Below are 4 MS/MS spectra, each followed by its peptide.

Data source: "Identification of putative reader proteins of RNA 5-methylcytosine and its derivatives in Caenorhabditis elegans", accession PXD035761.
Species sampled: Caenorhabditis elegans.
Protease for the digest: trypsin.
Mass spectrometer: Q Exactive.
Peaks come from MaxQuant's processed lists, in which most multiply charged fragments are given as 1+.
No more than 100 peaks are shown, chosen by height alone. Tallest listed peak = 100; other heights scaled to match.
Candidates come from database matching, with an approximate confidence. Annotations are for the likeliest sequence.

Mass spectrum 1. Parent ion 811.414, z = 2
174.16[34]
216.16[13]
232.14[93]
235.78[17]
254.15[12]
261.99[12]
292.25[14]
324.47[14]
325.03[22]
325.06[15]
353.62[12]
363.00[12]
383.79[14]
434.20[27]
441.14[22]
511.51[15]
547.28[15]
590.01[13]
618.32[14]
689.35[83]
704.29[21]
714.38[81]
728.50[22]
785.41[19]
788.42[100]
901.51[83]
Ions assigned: 232.14 -> y2; 434.20 -> y4; 547.28 -> y5; 618.32 -> y6; 689.35 -> y7; 788.42 -> y8; 901.51 -> y9; 254.15 -> b3-H2O; 704.29 -> b7-NH3
Candidate: LSAN[Deamidated]GNYLVAAISDGR
Chance of being right: 85%
Calculated mass: 1620.8107 Da; Cleavages seen: 7 of 15; Protein match: WD_REPEATS_REGION domain-containing protein (CELE_F49D11.10, A7DT40)

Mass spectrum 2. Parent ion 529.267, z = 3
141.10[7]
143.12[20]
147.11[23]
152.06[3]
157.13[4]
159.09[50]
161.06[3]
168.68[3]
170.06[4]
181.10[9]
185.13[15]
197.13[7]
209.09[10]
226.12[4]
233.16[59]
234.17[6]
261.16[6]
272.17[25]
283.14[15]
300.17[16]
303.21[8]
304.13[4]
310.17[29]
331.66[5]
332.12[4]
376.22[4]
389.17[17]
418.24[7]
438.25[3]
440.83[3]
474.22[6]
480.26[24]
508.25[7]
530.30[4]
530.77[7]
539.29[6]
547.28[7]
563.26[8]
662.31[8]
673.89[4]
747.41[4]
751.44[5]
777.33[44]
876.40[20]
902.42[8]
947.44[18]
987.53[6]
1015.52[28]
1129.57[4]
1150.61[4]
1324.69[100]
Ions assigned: 147.11 -> y1; 303.21 -> y2; 418.24 -> y3; 547.28 -> y4; 662.31 -> y5; 331.66 -> y5(2+); 777.33 -> y6; 389.17 -> y6(2+); 876.40 -> y7; 947.44 -> y8; 474.22 -> y8(2+); 209.09 -> b2-H2O; 508.25 -> b4-H2O; 159.09 -> W immonium
Candidate: EPLWIAVN[Deamidated]DEDRK
Chance of being right: 99%
Calculated mass: 1584.7784 Da; Cleavages seen: 8 of 12; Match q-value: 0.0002; Protein match: WW domain-containing protein ZK1098.1 (prp-40, P34600)

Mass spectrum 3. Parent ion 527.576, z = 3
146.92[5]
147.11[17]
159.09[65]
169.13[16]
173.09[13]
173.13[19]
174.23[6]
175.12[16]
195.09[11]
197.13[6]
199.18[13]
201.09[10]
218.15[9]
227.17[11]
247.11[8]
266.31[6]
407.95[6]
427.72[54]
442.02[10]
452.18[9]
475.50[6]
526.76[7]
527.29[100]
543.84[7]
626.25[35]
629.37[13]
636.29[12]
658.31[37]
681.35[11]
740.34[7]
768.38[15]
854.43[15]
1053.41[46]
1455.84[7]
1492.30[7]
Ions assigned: 147.11 -> y1; 218.15 -> y2; 681.35 -> y6; 768.38 -> y7; 195.09 -> b2; 626.25 -> b6; 247.11 -> b5-H2O(2+); 159.09 -> W immonium
Candidate: HGTSQDWSSNYVAK as its M+1 isotope
Chance of being right: 90%
Calculated mass: 1578.7063 Da; Cleavages seen: 6 of 13; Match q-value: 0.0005; Protein match: Eukaryotic elongation factor 2 kinase (efk-1, O01991)

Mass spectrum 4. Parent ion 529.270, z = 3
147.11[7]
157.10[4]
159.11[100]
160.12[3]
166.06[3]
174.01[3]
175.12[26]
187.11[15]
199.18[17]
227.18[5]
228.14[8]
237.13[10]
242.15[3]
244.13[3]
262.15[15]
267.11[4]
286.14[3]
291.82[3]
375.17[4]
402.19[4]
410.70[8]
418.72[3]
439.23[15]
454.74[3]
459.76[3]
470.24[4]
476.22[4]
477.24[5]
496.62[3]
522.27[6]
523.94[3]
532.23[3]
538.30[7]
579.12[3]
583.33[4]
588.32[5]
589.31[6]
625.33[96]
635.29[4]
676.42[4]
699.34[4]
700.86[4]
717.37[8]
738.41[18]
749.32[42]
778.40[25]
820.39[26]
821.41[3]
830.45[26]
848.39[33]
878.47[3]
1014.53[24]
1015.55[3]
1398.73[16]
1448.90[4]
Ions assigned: 175.12 -> y1; 439.23 -> y3; 538.30 -> y4; 625.33 -> y5; 738.41 -> y6; 749.32 -> b6; 375.17 -> b6(2+); 848.39 -> b7; 820.39 -> a7
Candidate: ADRYENVISVYTR
Chance of being right: 99%
Calculated mass: 1584.7896 Da; Cleavages seen: 6 of 12; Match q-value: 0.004; Protein match: Acetyl-CoA carboxylase (pod-2, H2L0M0)